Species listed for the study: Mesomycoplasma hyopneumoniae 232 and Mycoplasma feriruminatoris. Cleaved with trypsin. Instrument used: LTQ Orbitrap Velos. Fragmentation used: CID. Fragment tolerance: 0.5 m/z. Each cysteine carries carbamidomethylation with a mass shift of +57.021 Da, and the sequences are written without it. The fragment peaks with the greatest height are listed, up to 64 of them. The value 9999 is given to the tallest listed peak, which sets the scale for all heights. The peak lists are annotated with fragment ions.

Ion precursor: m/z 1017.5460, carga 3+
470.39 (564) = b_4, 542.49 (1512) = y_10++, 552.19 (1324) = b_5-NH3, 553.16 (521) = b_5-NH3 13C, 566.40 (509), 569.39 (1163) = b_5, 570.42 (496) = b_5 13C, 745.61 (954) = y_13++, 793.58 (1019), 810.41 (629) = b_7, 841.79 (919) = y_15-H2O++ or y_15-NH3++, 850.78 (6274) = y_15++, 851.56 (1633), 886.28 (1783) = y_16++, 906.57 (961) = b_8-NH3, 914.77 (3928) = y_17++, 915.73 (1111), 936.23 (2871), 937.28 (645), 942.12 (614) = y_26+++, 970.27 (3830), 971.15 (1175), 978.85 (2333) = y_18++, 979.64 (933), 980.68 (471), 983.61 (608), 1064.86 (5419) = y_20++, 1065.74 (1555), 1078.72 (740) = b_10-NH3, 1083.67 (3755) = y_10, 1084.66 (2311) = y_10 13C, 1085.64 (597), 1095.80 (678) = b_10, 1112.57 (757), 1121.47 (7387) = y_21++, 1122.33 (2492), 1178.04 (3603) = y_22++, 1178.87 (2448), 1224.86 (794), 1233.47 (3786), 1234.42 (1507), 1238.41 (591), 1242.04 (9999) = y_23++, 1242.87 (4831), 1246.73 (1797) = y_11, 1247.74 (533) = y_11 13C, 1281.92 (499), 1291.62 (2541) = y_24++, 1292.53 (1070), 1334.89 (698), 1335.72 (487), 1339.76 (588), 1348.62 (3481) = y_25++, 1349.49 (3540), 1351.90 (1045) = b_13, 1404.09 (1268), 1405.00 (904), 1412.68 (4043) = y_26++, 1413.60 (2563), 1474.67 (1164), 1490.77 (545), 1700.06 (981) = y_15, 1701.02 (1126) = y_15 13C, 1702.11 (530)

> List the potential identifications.
NIQNVQILTAQGAPLGWYPFGNHSALIK - 99%